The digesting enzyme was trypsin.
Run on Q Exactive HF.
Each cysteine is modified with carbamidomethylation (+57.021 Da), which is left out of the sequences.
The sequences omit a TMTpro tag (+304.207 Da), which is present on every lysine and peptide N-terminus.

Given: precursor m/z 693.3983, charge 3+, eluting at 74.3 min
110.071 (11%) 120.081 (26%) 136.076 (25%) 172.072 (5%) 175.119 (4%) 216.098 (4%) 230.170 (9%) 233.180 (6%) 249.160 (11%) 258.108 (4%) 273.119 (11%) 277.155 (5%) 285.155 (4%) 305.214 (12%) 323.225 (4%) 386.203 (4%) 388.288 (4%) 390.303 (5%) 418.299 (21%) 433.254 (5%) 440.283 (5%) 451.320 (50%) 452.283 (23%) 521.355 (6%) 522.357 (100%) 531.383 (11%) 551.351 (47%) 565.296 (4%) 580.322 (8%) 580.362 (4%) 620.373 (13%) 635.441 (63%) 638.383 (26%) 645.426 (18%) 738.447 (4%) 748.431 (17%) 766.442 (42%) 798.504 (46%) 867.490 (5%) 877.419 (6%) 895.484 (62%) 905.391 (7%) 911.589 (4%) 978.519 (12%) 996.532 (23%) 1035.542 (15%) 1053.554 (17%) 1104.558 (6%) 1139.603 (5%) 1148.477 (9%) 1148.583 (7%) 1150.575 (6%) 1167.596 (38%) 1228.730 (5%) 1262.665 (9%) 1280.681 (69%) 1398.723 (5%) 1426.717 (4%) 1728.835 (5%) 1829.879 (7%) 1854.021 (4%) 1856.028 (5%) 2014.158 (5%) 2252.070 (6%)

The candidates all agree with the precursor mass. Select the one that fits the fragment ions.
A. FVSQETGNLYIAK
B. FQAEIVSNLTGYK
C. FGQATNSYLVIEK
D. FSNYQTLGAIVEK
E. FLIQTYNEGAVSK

A

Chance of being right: 99%
Matched peaks:
y1	451.320
y2	522.357
y3	635.441
y4	798.504
y5	911.589
b1	452.283
b2	551.351
b3	638.383
b4	766.442
b5	895.484
b6	996.532
b7	1053.554
b8	1167.596
b9	1280.681
b3-H2O	620.373
b4-H2O	748.431
b6-H2O	978.519
b7-H2O	1035.542
b8-NH3	1150.575
b9-H2O	1262.665
b10-NH3	1426.717
a4	738.447
a5	867.490
a8	1139.603
int(GN)	172.072
int(SQ)	216.098
int(LY-CO)	249.160
int(QE)	258.108
int(TGN)	273.119
int(LY)	277.155
int(GNL)	285.155
int(TGNL)	386.203
immonium F	120.081
immonium Y	136.076
cleaved tag	305.214